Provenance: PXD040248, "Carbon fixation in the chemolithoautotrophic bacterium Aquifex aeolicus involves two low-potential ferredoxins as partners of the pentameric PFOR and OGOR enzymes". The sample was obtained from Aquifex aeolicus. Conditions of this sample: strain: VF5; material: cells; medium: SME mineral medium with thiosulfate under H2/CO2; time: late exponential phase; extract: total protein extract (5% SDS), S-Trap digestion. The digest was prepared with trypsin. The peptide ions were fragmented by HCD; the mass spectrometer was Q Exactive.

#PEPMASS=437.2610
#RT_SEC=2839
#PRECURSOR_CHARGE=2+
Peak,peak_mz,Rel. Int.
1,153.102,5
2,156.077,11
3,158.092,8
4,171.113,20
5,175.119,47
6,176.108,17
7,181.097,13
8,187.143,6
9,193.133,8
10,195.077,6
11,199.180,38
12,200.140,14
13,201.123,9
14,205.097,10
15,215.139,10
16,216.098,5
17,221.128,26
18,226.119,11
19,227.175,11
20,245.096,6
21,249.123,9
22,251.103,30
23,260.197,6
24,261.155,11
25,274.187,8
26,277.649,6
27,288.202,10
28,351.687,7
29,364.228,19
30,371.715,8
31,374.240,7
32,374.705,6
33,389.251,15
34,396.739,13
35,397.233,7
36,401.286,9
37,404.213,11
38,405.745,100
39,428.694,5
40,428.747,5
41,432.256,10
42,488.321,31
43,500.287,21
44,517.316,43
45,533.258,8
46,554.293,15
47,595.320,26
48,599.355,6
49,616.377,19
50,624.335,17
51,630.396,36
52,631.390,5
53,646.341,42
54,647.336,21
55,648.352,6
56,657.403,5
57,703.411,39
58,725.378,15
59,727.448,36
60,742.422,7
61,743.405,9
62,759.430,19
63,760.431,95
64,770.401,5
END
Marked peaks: {"y1 +R": 175.119, "y2 +I": 288.202, "y3 +L": 401.286, "y4 +S": 488.321, "y5 +Q": 616.377, "y6 +S": 703.411, "y7 +G": 760.431, "b2 +LG": 171.113, "y1-NH3": 158.092, "y5-NH3": 599.355, "y7-H2O": 742.422, "y7-NH3": 743.405, "y7-H2O++": 371.715, "b2-H2O": 153.102, "precursor-NH3++": 428.747}
Peptide: LGSQSLIR, probability 0.99
Modified residues: none; Monoisotopic mass: 872.5080 Da; Error: -0.6 ppm; Backbone bonds with an ion: 7 of 7; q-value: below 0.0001; Species: Aquifex aeolicus; Order not fixed by the main ion series: none